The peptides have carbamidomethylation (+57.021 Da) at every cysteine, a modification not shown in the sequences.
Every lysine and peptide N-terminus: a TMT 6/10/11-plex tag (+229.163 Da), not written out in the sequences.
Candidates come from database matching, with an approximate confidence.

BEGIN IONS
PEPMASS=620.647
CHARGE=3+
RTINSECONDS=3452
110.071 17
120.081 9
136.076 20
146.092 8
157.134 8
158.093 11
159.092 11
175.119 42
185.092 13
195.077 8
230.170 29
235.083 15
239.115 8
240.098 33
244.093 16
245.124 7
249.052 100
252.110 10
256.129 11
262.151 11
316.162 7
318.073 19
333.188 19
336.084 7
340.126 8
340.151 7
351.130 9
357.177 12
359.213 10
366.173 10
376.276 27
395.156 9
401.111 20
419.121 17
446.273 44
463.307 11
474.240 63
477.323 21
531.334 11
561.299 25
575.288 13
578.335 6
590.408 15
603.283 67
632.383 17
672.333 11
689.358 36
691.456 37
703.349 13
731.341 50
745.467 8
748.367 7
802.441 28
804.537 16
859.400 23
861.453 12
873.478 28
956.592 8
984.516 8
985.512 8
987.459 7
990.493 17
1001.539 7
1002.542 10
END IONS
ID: EDEQQQALQDIASR
ID confidence: very high
Modifications: only the fixed ones
Elemental formula: C73[13C]4H127N22[15N]O30
Calculated mass: 1858.9224 Da
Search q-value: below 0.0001
Protein's organism: Homo sapiens
Marked peaks: 175.119 y1, 262.151 y2, 333.188 y3, 446.273 y4, 561.299 y5, 689.358 y6, 802.441 y7, 873.478 y8, 1001.539 y9, 359.213 b1, 474.240 b2, 603.283 b3, 731.341 b4, 859.400 b5, 987.459 b6, 158.093 y1-NH3, 245.124 y2-NH3, 316.162 y3-NH3, 672.333 y6-NH3, 984.516 y9-NH3, 575.288 a3, 703.349 a4, 244.093 internal QD, 357.177 internal LQD, 230.170 tag ion, 985.512 y9-NH3 iso1

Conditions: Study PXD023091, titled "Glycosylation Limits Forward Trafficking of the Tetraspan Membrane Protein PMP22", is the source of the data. Sample source (organism): Homo sapiens. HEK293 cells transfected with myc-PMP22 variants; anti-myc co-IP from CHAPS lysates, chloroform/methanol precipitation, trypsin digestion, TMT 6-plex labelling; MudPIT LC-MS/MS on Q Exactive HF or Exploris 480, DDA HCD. Sample conditions: strain: HEK293; material: cell lysate; treatment: anti-myc co-immunoprecipitation (PMP22 bait); extract: anti-myc immunoprecipitate; method: TMT 6-plex, MudPIT LC-MS/MS. Digestion protease: trypsin. Fragmentation | HCD.